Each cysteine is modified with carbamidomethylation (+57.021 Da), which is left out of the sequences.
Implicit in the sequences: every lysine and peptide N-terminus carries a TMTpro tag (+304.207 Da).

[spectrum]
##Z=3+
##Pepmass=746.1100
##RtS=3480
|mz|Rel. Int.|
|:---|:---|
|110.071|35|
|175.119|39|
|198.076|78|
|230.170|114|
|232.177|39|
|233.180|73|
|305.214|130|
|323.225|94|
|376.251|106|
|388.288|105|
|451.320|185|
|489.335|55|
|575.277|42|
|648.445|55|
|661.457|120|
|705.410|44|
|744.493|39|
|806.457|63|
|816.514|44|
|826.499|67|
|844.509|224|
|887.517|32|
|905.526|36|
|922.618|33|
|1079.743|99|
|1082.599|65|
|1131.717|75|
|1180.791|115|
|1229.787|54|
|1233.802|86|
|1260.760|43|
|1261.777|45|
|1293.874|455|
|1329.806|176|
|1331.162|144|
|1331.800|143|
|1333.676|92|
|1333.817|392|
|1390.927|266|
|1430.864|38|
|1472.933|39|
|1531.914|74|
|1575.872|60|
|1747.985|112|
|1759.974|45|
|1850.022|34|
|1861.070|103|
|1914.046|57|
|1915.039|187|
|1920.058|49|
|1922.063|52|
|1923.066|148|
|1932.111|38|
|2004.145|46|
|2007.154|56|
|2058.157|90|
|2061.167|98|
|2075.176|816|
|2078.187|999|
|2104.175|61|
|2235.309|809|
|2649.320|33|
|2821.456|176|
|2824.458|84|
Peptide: ALSETVAEQSVRPLK (firm)
Mods: only the fixed ones
Monoisotopic mass: 2235.3084 Da
Bond coverage: 9 of 14
Protein: RCG37902 (Lrrc8b, A6K5Q4)
Position in protein: 168-182
Protein's organism: Rattus norvegicus
Order not fixed by the main ion series: S3-E4, Q9-R12, P13-L14
Fragment annotation: 451.320 -> y1; 1331.800 -> y9; 305.214 -> whole tag; 661.457 -> y3; 1747.985 -> y13; 376.251 -> b1; 1861.070 -> y14; 1131.717 -> y7; 1531.914 -> y11; 806.457 -> b5; 1575.872 -> b12; 489.335 -> b2; 705.410 -> b4; 1260.760 -> y8; 1430.864 -> y10; 905.526 -> b6; 887.517 -> b6-H2O

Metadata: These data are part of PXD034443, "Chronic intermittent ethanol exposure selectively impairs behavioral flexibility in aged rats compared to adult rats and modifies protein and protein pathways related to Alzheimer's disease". Source species: Rattus norvegicus. Sample details: material: hippocampus; time: aged (70 weeks old at start); tmt mix: ethanol gavage and water gavage rats; fraction: 17. Proteins were proteolysed with trypsin. MS used: Q Exactive HF.